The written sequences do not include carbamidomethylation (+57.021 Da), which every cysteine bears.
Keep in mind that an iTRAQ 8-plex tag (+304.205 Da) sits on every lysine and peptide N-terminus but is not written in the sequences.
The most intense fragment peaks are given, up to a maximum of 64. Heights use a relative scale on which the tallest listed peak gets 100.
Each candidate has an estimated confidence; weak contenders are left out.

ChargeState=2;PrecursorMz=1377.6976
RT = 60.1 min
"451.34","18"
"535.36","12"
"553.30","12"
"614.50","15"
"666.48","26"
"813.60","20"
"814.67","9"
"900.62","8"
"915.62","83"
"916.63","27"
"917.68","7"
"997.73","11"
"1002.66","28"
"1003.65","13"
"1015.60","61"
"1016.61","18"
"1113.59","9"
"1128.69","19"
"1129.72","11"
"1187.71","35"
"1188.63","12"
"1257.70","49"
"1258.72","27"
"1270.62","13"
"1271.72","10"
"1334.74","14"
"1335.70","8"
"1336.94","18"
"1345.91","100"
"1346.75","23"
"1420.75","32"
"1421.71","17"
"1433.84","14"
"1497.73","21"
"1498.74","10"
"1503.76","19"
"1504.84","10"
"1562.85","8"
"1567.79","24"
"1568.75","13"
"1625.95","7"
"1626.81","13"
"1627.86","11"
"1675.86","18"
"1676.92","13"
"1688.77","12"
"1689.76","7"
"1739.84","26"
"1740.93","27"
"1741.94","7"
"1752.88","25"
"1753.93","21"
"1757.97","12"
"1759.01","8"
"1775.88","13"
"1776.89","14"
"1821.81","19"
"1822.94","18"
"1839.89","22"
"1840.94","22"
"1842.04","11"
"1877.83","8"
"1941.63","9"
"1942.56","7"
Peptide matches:
1. TFIFSDLEYM[+15.9949]GQSPGFYK: 99%
Explained intensity: 66%; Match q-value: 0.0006; Order not fixed by the main ion series: T1-F2, G11-Q12, P14-F16
Ions assigned:
"451.34","18" <y1>
"535.36","12" <b2-H2O>
"553.30","12" <b2>
"614.50","15" <y2>
"666.48","26" <b3>
"813.60","20" <b4>
"814.67","9" <b4 13C>
"900.62","8" <b5>
"915.62","83" <y5>
"916.63","27" <y5 13C>
"917.68","7" <?>
"997.73","11" <?>
"1002.66","28" <y6>
"1003.65","13" <y6 13C>
"1015.60","61" <b6>
"1016.61","18" <b6 13C>
"1113.59","9" <y7-NH3>
"1128.69","19" <b7>
"1129.72","11" <b7 13C>
"1187.71","35" <y8>
"1188.63","12" <y8 13C>
"1257.70","49" <b8>
"1258.72","27" <b8 13C>
"1270.62","13" <?>
"1271.72","10" <?>
"1334.74","14" <y9>
"1335.70","8" <y9 13C>
"1336.94","18" <?>
"1345.91","100" <?>
"1346.75","23" <?>
"1420.75","32" <b9>
"1421.71","17" <b9 13C>
"1433.84","14" <?>
"1497.73","21" <y10>
"1498.74","10" <y10 13C>
"1503.76","19" <?>
"1504.84","10" <?>
"1562.85","8" <?>
"1567.79","24" <b10>
"1568.75","13" <b10 13C>
"1625.95","7" <?>
"1626.81","13" <y11>
"1627.86","11" <y11 13C>
"1675.86","18" <?>
"1676.92","13" <?>
"1688.77","12" <?>
"1689.76","7" <?>
"1739.84","26" <y12>
"1740.93","27" <y12 13C>
"1741.94","7" <?>
"1752.88","25" <b12>
"1753.93","21" <b12 13C>
"1757.97","12" <?>
"1759.01","8" <?>
"1775.88","13" <?>
"1776.89","14" <?>
"1821.81","19" <?>
"1822.94","18" <?>
"1839.89","22" <b13>
"1840.94","22" <b13 13C>
"1842.04","11" <?>
"1877.83","8" <?>
"1941.63","9" <?>
"1942.56","7" <?>

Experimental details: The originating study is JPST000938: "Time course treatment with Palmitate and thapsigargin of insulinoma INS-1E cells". Species of origin: Rattus rattus. The sample: material: INS-1E insulinoma cells; strain: INS-1E. Digestion of the proteins employed trypsin. For these measurements the instrument was LTQ Orbitrap Velos and fragmentation was done by CID. Fragments were measured at unit resolution, so match them within 0.5 m/z.